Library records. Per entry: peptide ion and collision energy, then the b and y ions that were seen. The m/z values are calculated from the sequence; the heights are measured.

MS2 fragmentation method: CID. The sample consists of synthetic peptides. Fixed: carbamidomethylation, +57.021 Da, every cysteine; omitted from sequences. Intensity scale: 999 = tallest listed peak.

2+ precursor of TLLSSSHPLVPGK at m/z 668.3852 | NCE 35
- 204.134 : 16 = y2
- 215.139 : 18 = b2
- 301.187 : 484 = y3
- 328.223 : 13 = b3
- 374.229 : 1 = y7++
- 400.255 : 41 = y4
- 412.219 : 1 = b8++
- 415.255 : 9 = b4
- 461.261 : 5 = y9++
- 502.287 : 4 = b5
- 504.777 : 60 = y10++
- 513.340 : 5 = y5
- 518.295 : 3 = b10++
- 561.319 : 210 = y11++
- 566.822 : 5 = b11++
- 589.319 : 5 = b6
- 595.332 : 2 = b12++
- 610.392 : 162 = y6
- 617.861 : 15 = y12++
- 726.378 : 92 = b7
- 747.451 : 47 = y7
- 823.431 : 5 = b8
- 834.483 : 43 = y8
- 921.515 : 53 = y9
- 936.515 : 65 = b9
- 1008.547 : 120 = y10
- 1035.583 : 999 = b10
- 1121.631 : 59 = y11
- 1132.636 : 6 = b11
- 1189.658 : 12 = b12
- 1234.715 : 1 = y12

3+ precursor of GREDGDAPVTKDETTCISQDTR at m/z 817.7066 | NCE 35
- 258.114 : 10 = b5++
- 260.130 : 4 = y4++
- 276.167 : 285 = y2
- 303.646 : 1 = y5++
- 343.172 : 12 = b3
- 351.146 : 11 = b7++
- 360.188 : 8 = y6++
- 391.194 : 26 = y3
- 399.672 : 34 = b8++
- 440.203 : 10 = y7++
- 449.207 : 6 = b9++
- 458.199 : 167 = b4
- 499.731 : 30 = b10++
- 515.221 : 11 = b5
- 519.252 : 37 = y4
- 541.251 : 30 = y9++
- 606.284 : 259 = y5
- 621.291 : 172 = b12++
- 630.248 : 556 = b6
- 663.286 : 17 = y11++
- 685.813 : 77 = b13++
- 701.285 : 235 = b7
- 719.368 : 100 = y6
- 727.333 : 107 = y12++
- 736.337 : 54 = b14++
- 777.857 : 164 = y13++
- 786.860 : 71 = b15++
- 798.338 : 30 = b8
- 827.391 : 11 = y14++
- 866.876 : 17 = b16++
- 875.917 : 45 = y15++
- 879.399 : 206 = y7
- 897.406 : 315 = b9
- 911.436 : 518 = y16++
- 923.418 : 77 = b17++
- 966.934 : 26 = b18++
- 980.447 : 244 = y8
- 997.460 : 137 = y18++
- 998.454 : 207 = b10
- 1030.963 : 35 = b19++
- 1054.974 : 19 = y19++
- 1081.494 : 167 = y9
- 1088.477 : 999 = b20++
- 1119.495 : 21 = y20++
- 1126.549 : 68 = b11
- 1139.000 : 35 = b21++
- 1197.546 : 4 = y21++
- 1210.537 : 142 = y10
- 1241.576 : 25 = b12
- 1325.564 : 194 = y11
- 1370.618 : 8 = b13
- 1453.659 : 28 = y12
- 1471.666 : 4 = b14
- 1554.706 : 18 = y13
- 1572.714 : 2 = b15
- 1653.775 : 3 = y14
- 1732.744 : 3 = b16
- 1845.828 : 2 = b17

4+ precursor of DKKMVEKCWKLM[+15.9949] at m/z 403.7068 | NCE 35
- 124.746 : 1 = b3+++
- 166.053 : 225 = y1
- 186.616 : 36 = b3++
- 201.449 : 60 = b5+++
- 204.120 : 18 = y3++
- 244.129 : 172 = b2
- 252.136 : 35 = b4++
- 279.137 : 308 = y2
- 294.484 : 14 = y6+++
- 297.159 : 43 = y4++
- 301.670 : 112 = b5++
- 337.498 : 67 = y7+++
- 340.505 : 133 = b8+++
- 366.191 : 260 = b6++
- 370.521 : 79 = y8+++
- 372.224 : 291 = b3
- 377.175 : 467 = y5++
- 407.232 : 124 = y3
- 414.201 : 177 = y9+++
- 430.239 : 257 = b7++
- 441.222 : 334 = y6++
- 445.230 : 405 = b10+++
- 456.899 : 423 = y10+++
- 482.925 : 538 = b11+++
- 503.265 : 341 = b4
- 505.744 : 999 = y7++
- 510.254 : 51 = b8++
- 555.278 : 762 = y8++
- 593.312 : 388 = y4
- 602.333 : 50 = b5
- 603.294 : 126 = b9++
- 620.798 : 253 = y9++
- 667.341 : 111 = b10++
- 684.845 : 37 = y10++
- 723.883 : 6 = b11++
- 731.376 : 53 = b6
- 753.342 : 177 = y5
- 859.471 : 4 = b7
- 881.437 : 27 = y6
- 1010.480 : 3 = y7
- 1019.501 : 1 = b8
- 1109.548 : 1 = y8

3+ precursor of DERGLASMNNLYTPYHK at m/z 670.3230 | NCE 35
- 201.093 : 7 = b3++
- 224.121 : 12 = y3++
- 245.077 : 37 = b2
- 284.172 : 51 = y2
- 286.145 : 17 = b5++
- 323.171 : 24 = y5++
- 365.180 : 35 = b7++
- 401.178 : 36 = b3
- 404.703 : 52 = y6++
- 447.235 : 60 = y3
- 458.199 : 74 = b4
- 461.245 : 77 = y7++
- 487.722 : 110 = b9++
- 518.267 : 86 = y8++
- 544.288 : 607 = y4
- 544.743 : 607 = b10++
- 571.283 : 80 = b5
- 575.288 : 104 = y9++
- 601.285 : 590 = b11++
- 642.321 : 656 = b6
- 645.336 : 576 = y5
- 684.324 : 69 = y11++
- 729.353 : 124 = b7
- 733.341 : 188 = b13++
- 776.385 : 89 = y13++
- 781.867 : 88 = b14++
- 804.896 : 88 = y14++
- 808.399 : 999 = y6
- 860.393 : 230 = b8
- 863.399 : 60 = b15++
- 921.483 : 142 = y7
- 931.928 : 332 = b16++
- 947.467 : 109 = y16++
- 974.436 : 123 = b9
- 1035.526 : 60 = y8
- 1088.479 : 143 = b10
- 1149.569 : 25 = y9
- 1201.563 : 60 = b11
- 1280.609 : 8 = y10
- 1364.626 : 7 = b12
- 1465.674 : 16 = b13
- 1725.790 : 3 = b15
- 1764.885 : 3 = y15

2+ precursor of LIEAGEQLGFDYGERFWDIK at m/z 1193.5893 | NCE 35
- 356.218 : 12 = b3
- 375.224 : 38 = y3
- 427.255 : 26 = b4
- 484.277 : 23 = b5
- 561.303 : 62 = y4
- 613.319 : 66 = b6
- 664.817 : 2 = y10++
- 708.372 : 72 = y5
- 738.351 : 9 = y11++
- 741.378 : 141 = b7
- 766.862 : 15 = y12++
- 854.462 : 192 = b8
- 864.473 : 201 = y6
- 887.433 : 27 = y14++
- 911.483 : 65 = b9
- 913.441 : 31 = b16++
- 993.515 : 42 = y7
- 1006.481 : 44 = b17++
- 1050.537 : 212 = y8
- 1058.552 : 80 = b10
- 1137.047 : 22 = y19++
- 1173.579 : 216 = b11
- 1213.600 : 999 = y9
- 1328.627 : 207 = y10
- 1336.642 : 37 = b12
- 1393.663 : 12 = b13
- 1475.695 : 124 = y11
- 1522.706 : 26 = b14
- 1532.717 : 469 = y12
- 1645.801 : 167 = y13
- 1678.807 : 73 = b15
- 1773.859 : 105 = y14
- 1825.875 : 56 = b16
- 1902.902 : 52 = y15
- 1959.924 : 41 = y16

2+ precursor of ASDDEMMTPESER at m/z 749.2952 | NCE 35
- 274.103 : 2 = b3
- 304.162 : 8 = y2
- 389.130 : 33 = b4
- 391.194 : 45 = y3
- 518.173 : 59 = b5
- 520.236 : 20 = y4
- 555.234 : 9 = y9++
- 612.747 : 2 = y10++
- 617.289 : 999 = y5
- 649.213 : 145 = b6
- 670.261 : 16 = y11++
- 713.777 : 12 = y12++
- 718.337 : 715 = y6
- 780.254 : 266 = b7
- 849.377 : 379 = y7
- 881.302 : 393 = b8
- 978.354 : 7 = b9
- 980.418 : 225 = y8
- 1107.397 : 38 = b10
- 1109.460 : 52 = y9
- 1194.429 : 9 = b11
- 1224.487 : 22 = y10
- 1323.472 : 21 = b12
- 1339.514 : 10 = y11

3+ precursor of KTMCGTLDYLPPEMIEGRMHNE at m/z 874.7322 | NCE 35
- 261.114 : 5 = b4++
- 262.103 : 4 = y2
- 340.149 : 4 = b6++
- 361.190 : 3 = b3
- 372.166 : 6 = y6++
- 399.162 : 16 = y3
- 454.204 : 2 = b8++
- 493.230 : 3 = y8++
- 530.203 : 17 = y4
- 535.736 : 11 = b9++
- 558.750 : 18 = y9++
- 578.242 : 7 = b5
- 592.278 : 14 = b10++
- 623.271 : 13 = y10++
- 640.804 : 22 = b11++
- 671.798 : 39 = y11++
- 679.290 : 12 = b6
- 686.304 : 12 = y5
- 689.331 : 16 = b12++
- 720.324 : 999 = y12++
- 743.325 : 120 = y6
- 776.866 : 32 = y13++
- 792.374 : 95 = b7
- 819.372 : 93 = b14++
- 858.398 : 58 = y14++
- 907.401 : 74 = b8
- 915.911 : 10 = y15++
- 940.436 : 12 = b16++
- 972.453 : 9 = y16++
- 985.452 : 57 = y8
- 1022.977 : 16 = y17++
- 1046.997 : 36 = b18++
- 1051.488 : 42 = y18++
- 1070.464 : 78 = b9
- 1112.517 : 50 = b19++
- 1116.492 : 46 = y9
- 1131.503 : 37 = y19++
- 1181.047 : 122 = b20++
- 1183.549 : 450 = b10
- 1197.023 : 55 = y20++
- 1238.068 : 29 = b21++
- 1245.535 : 15 = y10
- 1247.547 : 82 = y21++
- 1280.601 : 7 = b11
- 1342.588 : 80 = y11
- 1377.654 : 3 = b12
- 1439.641 : 99 = y12
- 1506.697 : 7 = b13
- 1552.725 : 7 = y13
- 1637.737 : 1 = b14
- 1715.788 : 2 = y14
- 1879.864 : 2 = b16

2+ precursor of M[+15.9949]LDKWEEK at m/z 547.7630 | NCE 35
- 261.127 : 152 = b2
- 276.155 : 532 = y2
- 296.142 : 6 = y4++
- 360.190 : 23 = y5++
- 376.154 : 223 = b3
- 405.198 : 79 = y3
- 410.189 : 18 = b6++
- 417.703 : 114 = y6++
- 474.245 : 105 = y7++
- 474.710 : 105 = b7++
- 504.249 : 106 = b4
- 591.277 : 345 = y4
- 690.328 : 106 = b5
- 719.372 : 445 = y5
- 819.371 : 999 = b6
- 834.399 : 604 = y6
- 947.483 : 73 = y7
- 948.413 : 372 = b7

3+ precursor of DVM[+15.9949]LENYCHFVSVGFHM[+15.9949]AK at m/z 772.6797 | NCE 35
- 218.150 : 2 = y2
- 251.626 : 7 = y4++
- 325.160 : 17 = y5++
- 353.671 : 25 = y6++
- 362.138 : 203 = b3
- 365.185 : 26 = y3
- 403.205 : 27 = y7++
- 446.721 : 61 = y8++
- 475.222 : 79 = b4
- 496.255 : 13 = y9++
- 502.244 : 63 = y4
- 569.789 : 56 = y10++
- 589.734 : 18 = b9++
- 604.265 : 97 = b5
- 638.319 : 86 = y11++
- 649.313 : 174 = y5
- 663.268 : 166 = b10++
- 706.334 : 261 = y6
- 712.802 : 112 = b11++
- 718.308 : 155 = b6
- 718.334 : 155 = y12++
- 756.318 : 113 = b12++
- 799.866 : 180 = y13++
- 805.403 : 66 = y7
- 805.853 : 45 = b13++
- 834.363 : 36 = b14++
- 856.887 : 506 = y14++
- 881.371 : 41 = b7
- 892.435 : 355 = y8
- 907.897 : 34 = b15++
- 921.409 : 591 = y15++
- 976.427 : 21 = b16++
- 977.951 : 999 = y16++
- 991.503 : 31 = y9
- 1041.402 : 37 = b8
- 1049.945 : 50 = b17++
- 1051.468 : 580 = y17++
- 1138.571 : 7 = y10
- 1178.460 : 18 = b9
- 1275.630 : 5 = y11
- 1325.529 : 17 = b10
- 1424.597 : 26 = b11
- 1511.629 : 7 = b12
- 1610.698 : 8 = b13
- 1667.719 : 2 = b14

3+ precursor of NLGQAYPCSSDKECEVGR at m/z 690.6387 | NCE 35
- 228.134 : 52 = b2
- 232.140 : 2 = y2
- 285.156 : 15 = b3
- 331.209 : 8 = y3
- 375.166 : 3 = y6++
- 413.214 : 28 = b4
- 439.213 : 17 = y7++
- 460.251 : 5 = y4
- 484.251 : 39 = b5
- 540.243 : 17 = y9++
- 583.759 : 8 = y10++
- 620.282 : 29 = y5
- 647.315 : 83 = b6
- 661.296 : 38 = b12++
- 663.774 : 71 = y11++
- 712.301 : 198 = y12++
- 725.817 : 8 = b13++
- 744.367 : 4 = b7
- 749.325 : 6 = y6
- 793.832 : 230 = y13++
- 829.351 : 358 = y14++
- 870.354 : 9 = b15++
- 877.420 : 10 = y7
- 893.380 : 139 = y15++
- 904.398 : 24 = b8
- 919.888 : 4 = b16++
- 921.891 : 999 = y16++
- 948.399 : 6 = b17++
- 978.433 : 21 = y17++
- 991.430 : 9 = b9
- 992.447 : 5 = y8
- 1078.462 : 4 = b10
- 1079.479 : 5 = y9
- 1166.511 : 3 = y10
- 1193.489 : 2 = b11
- 1423.594 : 1 = y12
- 1450.627 : 1 = b13

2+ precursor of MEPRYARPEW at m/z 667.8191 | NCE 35
- 205.097 : 2 = y1
- 261.090 : 6 = b2
- 334.140 : 1 = y2
- 339.157 : 1 = b5++
- 358.143 : 1 = b3
- 411.201 : 1 = y6++
- 431.193 : 24 = y3
- 452.727 : 28 = b7++
- 489.251 : 5 = y7++
- 501.253 : 8 = b8++
- 514.244 : 11 = b4
- 537.778 : 999 = y8++
- 565.774 : 111 = b9++
- 587.294 : 10 = y4
- 602.299 : 16 = y9++
- 658.331 : 38 = y5
- 677.308 : 2 = b5
- 748.345 : 5 = b6
- 821.394 : 35 = y6
- 904.446 : 13 = b7
- 977.495 : 1 = y7
- 1001.499 : 1 = b8
- 1074.548 : 1 = y8
- 1130.541 : 1 = b9
- 1203.591 : 1 = y9

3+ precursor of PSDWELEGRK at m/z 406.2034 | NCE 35
- 147.113 : 13 = y1
- 152.111 : 1 = y2++
- 180.621 : 48 = y3++
- 185.092 : 51 = b2
- 245.143 : 35 = y4++
- 300.119 : 141 = b3
- 301.685 : 618 = y5++
- 303.214 : 6 = y2
- 360.235 : 415 = y3
- 366.206 : 15 = y6++
- 459.246 : 330 = y7++
- 486.198 : 122 = b4
- 489.278 : 585 = y4
- 516.759 : 471 = y8++
- 535.749 : 57 = b9++
- 560.275 : 999 = y9++
- 602.362 : 235 = y5
- 615.241 : 535 = b5
- 728.325 : 80 = b6
- 731.405 : 30 = y6
- 857.368 : 12 = b7
- 914.389 : 2 = b8
- 917.484 : 5 = y7

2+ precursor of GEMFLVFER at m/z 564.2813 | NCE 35
- 175.119 : 58 = y1
- 187.071 : 104 = b2
- 304.162 : 256 = y2
- 318.112 : 157 = b3
- 332.195 : 1 = y5++
- 405.729 : 7 = y6++
- 451.230 : 999 = y3
- 465.180 : 295 = b4
- 471.249 : 601 = y7++
- 535.771 : 47 = y8++
- 550.298 : 927 = y4
- 578.264 : 482 = b5
- 663.382 : 666 = y5
- 677.333 : 899 = b6
- 810.451 : 573 = y6
- 824.401 : 230 = b7
- 941.491 : 340 = y7
- 953.444 : 190 = b8
- 1070.534 : 1 = y8

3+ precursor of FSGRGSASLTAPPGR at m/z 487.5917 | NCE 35
- 165.100 : 2 = y3++
- 175.119 : 5 = y1
- 213.627 : 97 = y4++
- 232.140 : 2 = y2
- 235.108 : 4 = b2
- 249.145 : 27 = y5++
- 253.130 : 3 = b5++
- 292.129 : 2 = b3
- 296.646 : 1 = b6++
- 299.669 : 44 = y6++
- 329.193 : 43 = y3
- 332.164 : 5 = b7++
- 356.211 : 13 = y7++
- 375.680 : 6 = b8++
- 399.727 : 8 = y8++
- 426.246 : 999 = y4
- 432.222 : 99 = b9++
- 435.246 : 7 = y9++
- 448.230 : 12 = b4
- 478.762 : 77 = y10++
- 497.283 : 153 = y5
- 505.252 : 10 = b5
- 507.272 : 2 = y11++
- 518.265 : 387 = b11++
- 566.791 : 11 = b12++
- 585.323 : 9 = y12++
- 592.284 : 8 = b6
- 598.331 : 145 = y6
- 613.834 : 14 = y13++
- 615.317 : 16 = b13++
- 643.828 : 6 = b14++
- 657.350 : 10 = y14++
- 663.321 : 21 = b7
- 711.415 : 3 = y7
- 750.353 : 20 = b8
- 798.447 : 1 = y8
- 863.437 : 45 = b9
- 956.516 : 1 = y10
- 964.485 : 13 = b10
- 1035.522 : 18 = b11
- 1229.627 : 1 = b13